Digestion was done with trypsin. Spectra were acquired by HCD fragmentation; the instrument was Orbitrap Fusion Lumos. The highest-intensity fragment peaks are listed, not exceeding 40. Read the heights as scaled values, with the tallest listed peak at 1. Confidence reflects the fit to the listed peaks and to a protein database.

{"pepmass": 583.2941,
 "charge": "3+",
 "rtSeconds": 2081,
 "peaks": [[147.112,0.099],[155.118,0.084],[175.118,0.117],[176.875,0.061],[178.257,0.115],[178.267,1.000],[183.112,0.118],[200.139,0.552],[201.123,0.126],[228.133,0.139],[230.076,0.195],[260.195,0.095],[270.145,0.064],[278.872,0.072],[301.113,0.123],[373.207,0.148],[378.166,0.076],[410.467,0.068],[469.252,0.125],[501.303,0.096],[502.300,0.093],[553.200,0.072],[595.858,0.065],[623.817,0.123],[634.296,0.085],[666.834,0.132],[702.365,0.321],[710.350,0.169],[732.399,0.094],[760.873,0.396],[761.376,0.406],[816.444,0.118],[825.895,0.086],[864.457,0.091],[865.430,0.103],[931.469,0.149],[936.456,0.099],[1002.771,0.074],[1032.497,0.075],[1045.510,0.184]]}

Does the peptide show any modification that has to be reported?
No modifications to list.

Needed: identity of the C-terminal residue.
Lysine, i.e. K.

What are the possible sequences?
NLTSSSLNDISDKPEK - 0.99

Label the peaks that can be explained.
| m/z | ion |
|---|---|
| 147.11 | y1+ |
| 373.21 | y3+ |
| 501.30 | y4+ |
| 816.44 | y7+ |
| 931.47 | y8+ |
| 666.83 | y12++ |
| 710.35 | y13++ |
| 760.87 | y14++ |
| 228.13 | b2+ |
| 1045.51 | b10+ |
| 200.14 | a2+ |
| 761.38 | y14++ iso1 |

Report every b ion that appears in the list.
b2 and b10.

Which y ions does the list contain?
y1, y3, y4, y7, y8, y12, y13 and y14.

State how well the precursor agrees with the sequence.
We calculate m/z 583.2951, so the error is -1.8 ppm.